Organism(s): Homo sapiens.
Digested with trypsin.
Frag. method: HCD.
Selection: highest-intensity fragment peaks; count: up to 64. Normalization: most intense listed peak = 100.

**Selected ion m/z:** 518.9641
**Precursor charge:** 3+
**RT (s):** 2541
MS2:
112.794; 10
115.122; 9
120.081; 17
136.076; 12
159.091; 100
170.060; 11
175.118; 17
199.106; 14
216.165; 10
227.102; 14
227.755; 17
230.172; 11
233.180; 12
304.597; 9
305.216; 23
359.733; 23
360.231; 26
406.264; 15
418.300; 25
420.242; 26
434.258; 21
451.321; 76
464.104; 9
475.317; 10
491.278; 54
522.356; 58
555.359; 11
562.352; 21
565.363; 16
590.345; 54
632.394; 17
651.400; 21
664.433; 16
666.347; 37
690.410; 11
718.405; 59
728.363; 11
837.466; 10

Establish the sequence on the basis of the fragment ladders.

In neutral form, the 3+ precursor at m/z 518.9641 has a mass of 1553.870 Da.

Here is the y series, read from the C-terminus and starting from water plus a proton (19.018):
y1 451.321: +432.303 = K(+304.21)
y2 522.356: +71.035 = A
y3 651.400: +129.044 = E
Beyond the last y ion, up to the whole peptide (MH+): 903.48 = a gap, not read here

The b series goes from the N-terminus, and its starting value is a proton (1.007):
b1 434.258: +433.251 = E with the terminal +304.21
b2 491.278: +57.020 = G
b3 590.345: +99.067 = V
b4 718.405: +128.060 = Q

Given the precursor mass, the b ion at 718.405 and the y ion at 651.400 break bonds that are 186.08 apart: W

Matched to [+304.2071]-EGVQWEAK[+304.2071], 1553.870 Da calc.

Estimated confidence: 0.99
What each peak is: y1 at 451.321, y2 at 522.356, y3 at 651.400, b1 at 434.258, b2 at 491.278, b3 at 590.345, b4 at 718.405, a1 at 406.264, a3 at 562.352, a4 at 690.410, W immonium at 159.091, cleaved tag at 305.216